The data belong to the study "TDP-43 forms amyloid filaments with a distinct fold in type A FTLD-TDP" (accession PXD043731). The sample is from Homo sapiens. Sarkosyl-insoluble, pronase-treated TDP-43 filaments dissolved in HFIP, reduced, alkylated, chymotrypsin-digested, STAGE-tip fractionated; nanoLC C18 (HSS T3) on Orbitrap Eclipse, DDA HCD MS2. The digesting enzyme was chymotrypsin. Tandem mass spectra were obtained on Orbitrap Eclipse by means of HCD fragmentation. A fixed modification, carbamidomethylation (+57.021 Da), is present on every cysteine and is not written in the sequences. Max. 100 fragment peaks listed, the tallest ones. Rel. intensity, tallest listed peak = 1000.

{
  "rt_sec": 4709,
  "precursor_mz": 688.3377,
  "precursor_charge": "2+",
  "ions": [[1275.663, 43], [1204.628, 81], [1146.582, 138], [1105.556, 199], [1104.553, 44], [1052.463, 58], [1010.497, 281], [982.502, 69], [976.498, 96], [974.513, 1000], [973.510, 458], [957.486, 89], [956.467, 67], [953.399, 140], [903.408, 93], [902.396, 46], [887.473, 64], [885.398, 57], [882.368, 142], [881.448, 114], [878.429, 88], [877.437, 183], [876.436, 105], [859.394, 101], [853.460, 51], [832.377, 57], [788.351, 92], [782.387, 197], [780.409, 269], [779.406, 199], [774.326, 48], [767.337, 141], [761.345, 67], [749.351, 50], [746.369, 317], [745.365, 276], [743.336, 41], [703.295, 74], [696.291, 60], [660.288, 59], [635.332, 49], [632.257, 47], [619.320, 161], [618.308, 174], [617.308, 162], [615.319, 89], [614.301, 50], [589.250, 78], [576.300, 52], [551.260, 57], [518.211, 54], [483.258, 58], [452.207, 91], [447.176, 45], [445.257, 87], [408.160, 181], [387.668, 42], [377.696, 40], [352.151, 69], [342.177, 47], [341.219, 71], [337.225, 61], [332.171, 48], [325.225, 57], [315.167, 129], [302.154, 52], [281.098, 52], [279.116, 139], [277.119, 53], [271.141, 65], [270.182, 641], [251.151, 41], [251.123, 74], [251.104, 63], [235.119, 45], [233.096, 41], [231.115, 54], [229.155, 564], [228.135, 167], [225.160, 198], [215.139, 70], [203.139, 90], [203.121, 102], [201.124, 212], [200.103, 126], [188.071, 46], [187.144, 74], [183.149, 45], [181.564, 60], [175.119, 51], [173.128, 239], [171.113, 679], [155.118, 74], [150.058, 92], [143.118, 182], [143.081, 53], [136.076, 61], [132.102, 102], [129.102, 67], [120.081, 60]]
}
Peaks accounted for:
y1	132.102
y2	203.139
b2	201.124
b3	315.167
b5	483.258
b6	614.301
b8	832.377
b9	903.408
y8-NH3	745.365
b9-H2O	885.398
a2	173.128
Match: SINPAMM[+15.9949]AAAQAAL, very likely, 85%; or SINPAM[+15.9949]MAAAQAAL, long shot, 5%
Positional isomers that this scan does not fully resolve.
PTMs: oxidation on M7; Chemical formula: C57H98N16O19S2; Monoisotopic mass: 1374.6636 Da; Cleavages seen: 8 of 13; Protein: TAR DNA-binding protein 43 (TARDBP, Q13148); Residues the ladder does not order: S1-I2, P4-A5, M7-A8, A10-A12
Probable co-eluting peptide: VAVMPPHIGDQPL/2 at m/z 687.37, with b2 171.113, y2 229.155, b3 270.182, y7 779.406, y9 973.510, y10 1104.553